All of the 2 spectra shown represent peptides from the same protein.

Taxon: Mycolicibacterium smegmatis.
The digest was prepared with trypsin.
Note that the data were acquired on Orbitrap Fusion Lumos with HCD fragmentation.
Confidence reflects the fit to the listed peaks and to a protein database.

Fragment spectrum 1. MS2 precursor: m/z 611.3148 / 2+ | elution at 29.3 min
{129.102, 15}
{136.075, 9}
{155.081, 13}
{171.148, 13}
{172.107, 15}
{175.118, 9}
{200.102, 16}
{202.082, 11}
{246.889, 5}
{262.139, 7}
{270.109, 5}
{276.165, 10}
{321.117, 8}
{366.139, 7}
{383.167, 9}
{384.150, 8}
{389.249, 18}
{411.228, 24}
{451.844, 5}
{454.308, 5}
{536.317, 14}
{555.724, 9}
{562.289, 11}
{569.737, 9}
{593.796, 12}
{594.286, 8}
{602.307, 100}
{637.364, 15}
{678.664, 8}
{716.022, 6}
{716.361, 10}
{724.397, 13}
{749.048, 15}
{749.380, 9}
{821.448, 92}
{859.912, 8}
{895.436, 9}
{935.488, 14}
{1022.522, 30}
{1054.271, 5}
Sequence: QASNPSTFLTR (0.99)
Ions assigned: 602.307 = parent-H2O²⁺ | 821.448 = y7 | 1022.522 = y9 | 411.228 = y7²⁺ | 389.249 = y3 | 200.102 = b2 | 172.107 = a2 | 637.364 = y5 | 935.488 = y8 | 536.317 = y4 | 724.397 = y6 | 202.082 = int. SN | 276.165 = y2 | 175.118 = y1 | 383.167 = b4-H2O | 384.150 = b4-NH3 | 270.109 = b3-NH3

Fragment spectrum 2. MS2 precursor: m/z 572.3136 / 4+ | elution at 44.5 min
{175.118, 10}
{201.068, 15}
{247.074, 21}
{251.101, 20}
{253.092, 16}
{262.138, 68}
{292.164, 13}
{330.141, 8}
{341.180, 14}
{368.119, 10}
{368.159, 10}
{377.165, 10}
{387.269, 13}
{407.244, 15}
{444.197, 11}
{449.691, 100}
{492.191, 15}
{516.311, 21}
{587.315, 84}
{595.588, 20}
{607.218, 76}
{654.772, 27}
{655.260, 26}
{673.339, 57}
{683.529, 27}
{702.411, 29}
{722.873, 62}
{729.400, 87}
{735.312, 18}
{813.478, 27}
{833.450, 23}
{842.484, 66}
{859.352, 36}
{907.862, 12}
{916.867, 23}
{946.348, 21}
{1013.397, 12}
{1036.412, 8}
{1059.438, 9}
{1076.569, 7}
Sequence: AGYRPALIVGDPDKMSVEVLR (0.99)
Ions assigned: 729.400 = b7 | 587.315 = y10²⁺ | 842.484 = b8 | 722.873 = y13²⁺ | 673.339 = y12²⁺ | 702.411 = y6 | 833.450 = y7 | 516.311 = y4 | 341.180 = int. PDK | 387.269 = y3 | 175.118 = y1 | 1076.569 = y9

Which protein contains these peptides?
Thiamin pyrophosphokinase, catalytic domain protein (MSMEG_3748, A0QYQ8).

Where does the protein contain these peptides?
AGYRPALIVGDPDKMSVEVLR (223-243), QASNPSTFLTR (314-324).

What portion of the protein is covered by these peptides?
Coverage by residue: 32 of 398 (8%).